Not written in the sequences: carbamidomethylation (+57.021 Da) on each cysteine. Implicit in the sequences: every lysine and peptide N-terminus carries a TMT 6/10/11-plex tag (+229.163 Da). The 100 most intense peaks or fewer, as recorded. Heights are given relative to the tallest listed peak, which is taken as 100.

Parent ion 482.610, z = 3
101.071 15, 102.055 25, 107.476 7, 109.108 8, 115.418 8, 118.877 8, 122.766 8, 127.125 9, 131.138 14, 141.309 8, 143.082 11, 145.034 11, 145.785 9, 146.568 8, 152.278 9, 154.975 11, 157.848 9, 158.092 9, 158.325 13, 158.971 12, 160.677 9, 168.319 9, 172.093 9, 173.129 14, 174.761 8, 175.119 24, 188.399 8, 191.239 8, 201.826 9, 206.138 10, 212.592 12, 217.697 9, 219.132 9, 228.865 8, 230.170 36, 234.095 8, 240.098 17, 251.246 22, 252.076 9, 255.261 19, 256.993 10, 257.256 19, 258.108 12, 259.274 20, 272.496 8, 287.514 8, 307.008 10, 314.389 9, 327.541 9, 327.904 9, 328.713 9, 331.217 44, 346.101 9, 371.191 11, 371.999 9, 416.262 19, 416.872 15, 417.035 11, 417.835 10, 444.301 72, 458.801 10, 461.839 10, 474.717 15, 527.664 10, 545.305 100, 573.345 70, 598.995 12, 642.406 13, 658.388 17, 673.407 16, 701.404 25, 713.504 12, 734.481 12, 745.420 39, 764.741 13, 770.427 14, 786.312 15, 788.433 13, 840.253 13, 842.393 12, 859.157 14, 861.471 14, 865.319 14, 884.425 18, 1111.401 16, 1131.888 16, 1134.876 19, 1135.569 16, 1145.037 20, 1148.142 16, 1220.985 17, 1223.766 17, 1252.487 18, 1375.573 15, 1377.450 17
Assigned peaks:
175.119 y1 +R
416.262 y3 +QI
545.305 y4 +E
658.388 y5 +I
745.420 y6 +S
331.217 b1 +T
444.301 b2 +L
573.345 b3 +E
701.404 b4 +Q
788.433 b5 +S
158.092 y1-NH3
770.427 b5-H2O
673.407 a4
371.191 int LEQ
101.071 imm. Q
102.055 imm. E
230.170 tag ion
127.125 reporter ion
131.138 reporter ion
Hits:
#1 TLEQSIEQIR (0.99)
Chemical formula: C59[13C]4H109N16[15N]O21
Theoretical neutral mass: 1444.8088 Da
Share of listed intensity explained: 39%
Protein match: Tektin (MGAL_10B025588, A0A8B6GPN2)
Order not shown by the fragments: Q8-I9

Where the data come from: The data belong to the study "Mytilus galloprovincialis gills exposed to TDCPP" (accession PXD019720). The sample under study is from Mytilus galloprovincialis. Sample conditions: run type: fraction series; material: gills; mixed conditions: control, solvent control (acetone) and TDCPP 10 µg/L at 7 and 28 days; extract: high pH reversed-phase peptide fraction; fraction: fraction 3. Proteins were cut into peptides with trypsin. Recorded on LTQ Orbitrap Elite.